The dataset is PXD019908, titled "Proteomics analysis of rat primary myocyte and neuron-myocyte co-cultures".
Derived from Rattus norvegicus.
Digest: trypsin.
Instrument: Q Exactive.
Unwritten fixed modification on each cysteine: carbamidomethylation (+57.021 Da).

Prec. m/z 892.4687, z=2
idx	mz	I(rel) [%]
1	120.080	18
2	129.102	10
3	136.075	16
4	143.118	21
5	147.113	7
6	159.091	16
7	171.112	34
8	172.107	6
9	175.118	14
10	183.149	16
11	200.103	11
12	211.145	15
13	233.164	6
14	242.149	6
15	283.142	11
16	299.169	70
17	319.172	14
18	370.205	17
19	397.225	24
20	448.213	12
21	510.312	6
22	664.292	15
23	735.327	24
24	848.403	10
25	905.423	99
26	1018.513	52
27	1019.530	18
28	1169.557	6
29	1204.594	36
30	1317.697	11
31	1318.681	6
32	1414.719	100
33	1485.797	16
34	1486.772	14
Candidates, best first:
* GLQAPLWIGLASEEGSR 0.99
PTMs: none | Calculated mass: 1782.9264 Da | Mass error: -2.0 ppm | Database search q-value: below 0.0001 | From protein: C-type mannose receptor 2 (Mrc2, Q4TU93) | Location: 1177-1193 | Neutral mass: 1782.923 Da | Order not shown by the fragments: G1-L2, S12-E13, G15-S16
Peaks accounted for: a2 at 143.118, immonium W at 159.091, b2 at 171.112, internal QA-CO at 172.107, y1 at 175.118, internal PL-CO at 183.149, internal QA at 200.103, internal PL at 211.145, internal LQ at 242.149, b3 at 299.169, y3 at 319.172, b4 at 370.205, y4 at 448.213, y6 at 664.292, y7 at 735.327, y8 at 848.403, y9 at 905.423, y10 at 1018.513, y11 at 1204.594, y12 at 1317.697, y13 at 1414.719, y14 at 1485.797